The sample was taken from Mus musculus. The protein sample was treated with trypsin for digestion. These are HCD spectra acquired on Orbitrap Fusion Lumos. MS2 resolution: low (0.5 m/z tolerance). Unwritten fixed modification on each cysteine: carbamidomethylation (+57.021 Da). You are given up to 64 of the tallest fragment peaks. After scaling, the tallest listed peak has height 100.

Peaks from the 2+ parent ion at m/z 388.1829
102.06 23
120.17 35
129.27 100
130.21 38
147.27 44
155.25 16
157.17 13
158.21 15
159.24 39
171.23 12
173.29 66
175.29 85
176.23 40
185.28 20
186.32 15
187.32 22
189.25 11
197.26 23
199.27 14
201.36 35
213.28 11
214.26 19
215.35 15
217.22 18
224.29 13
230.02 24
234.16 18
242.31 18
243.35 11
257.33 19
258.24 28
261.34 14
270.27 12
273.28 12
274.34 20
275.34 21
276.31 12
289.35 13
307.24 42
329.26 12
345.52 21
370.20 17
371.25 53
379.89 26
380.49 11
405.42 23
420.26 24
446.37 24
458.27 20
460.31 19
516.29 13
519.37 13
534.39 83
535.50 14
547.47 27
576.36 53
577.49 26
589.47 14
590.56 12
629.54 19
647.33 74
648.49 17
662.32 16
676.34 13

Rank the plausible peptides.
- GAGAGGEEK [95%]

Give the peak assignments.
147.27: y1
405.42: y3
519.37: y5
647.33: y7
129.27: b2
257.33: b4
371.25: b6
158.21: a3
648.49: y7 M+1

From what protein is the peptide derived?
Forkhead box protein G1 (Foxg1, Q60987), residues 140 to 148.

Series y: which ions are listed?
y1, y3, y5 and y7.

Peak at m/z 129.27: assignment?
m/z 129.27 is identified as b2, representing the first 2 residues (GA), charge 1+.